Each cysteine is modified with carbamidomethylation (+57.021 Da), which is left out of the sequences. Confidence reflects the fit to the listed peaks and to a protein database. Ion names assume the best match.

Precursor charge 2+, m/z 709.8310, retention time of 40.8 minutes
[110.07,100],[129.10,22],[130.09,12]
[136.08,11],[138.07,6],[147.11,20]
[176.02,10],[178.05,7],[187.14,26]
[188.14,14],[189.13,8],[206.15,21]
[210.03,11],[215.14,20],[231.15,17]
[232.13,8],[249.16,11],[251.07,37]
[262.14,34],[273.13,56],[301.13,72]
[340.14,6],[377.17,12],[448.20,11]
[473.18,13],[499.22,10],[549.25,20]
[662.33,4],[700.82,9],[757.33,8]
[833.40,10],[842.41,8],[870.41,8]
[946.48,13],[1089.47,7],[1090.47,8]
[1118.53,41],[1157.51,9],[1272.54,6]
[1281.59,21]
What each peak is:
110.07,imm H
129.10,y_1-H2O
130.09,y_1-NH3
136.08,imm Y
147.11,y_1
187.14,IT-CO internal
215.14,IT internal
262.14,y_2
273.13,a_2
301.13,b_2
340.14,b_3-H2O
377.17,y_3
448.20,y_4
473.18,b_4
549.25,y_5
662.33,y_6
700.82,precursor-H2O++
757.33,b_7
833.40,y_8
842.41,a_8
870.41,b_8
946.48,y_9
1118.53,y_11
1157.51,b_11
1272.54,b_12
1281.59,y_12
Candidate peptides:
* HYGDLGNITADDK [near certain, 99%]
Mods: none; Precursor error: +0.1 ppm; Backbone bonds with an ion: 10 of 12; From protein: Superoxide dismutase copper/zinc binding domain-containing protein (PLOB_00032396, A0ABN8P1B3); Protein's organism: Porites lobata; Precursor neutral mass: 1417.647 Da; Residues whose order the peaks leave open: G3-D4, G6-N7

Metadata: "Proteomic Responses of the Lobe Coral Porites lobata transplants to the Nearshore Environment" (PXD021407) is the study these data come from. Organism(s): Porites lobata. Reciprocal transplant experiment with lobe coral colonies from a polluted nearshore site and a less polluted offshore site, testing whether the populations are locally adapted. Fragments of three colonies per population were back- or cross-transplanted for 30 days (4 origin-by-site treatments) and the coral host proteome was compared. Conditions of this sample: material: coral fragment; extract: host S9 post-mitochondrial protein fraction, tryptic digest. Peptides were produced with trypsin as the protease. The peptide ions were fragmented by HCD; the mass spectrometer was Q Exactive.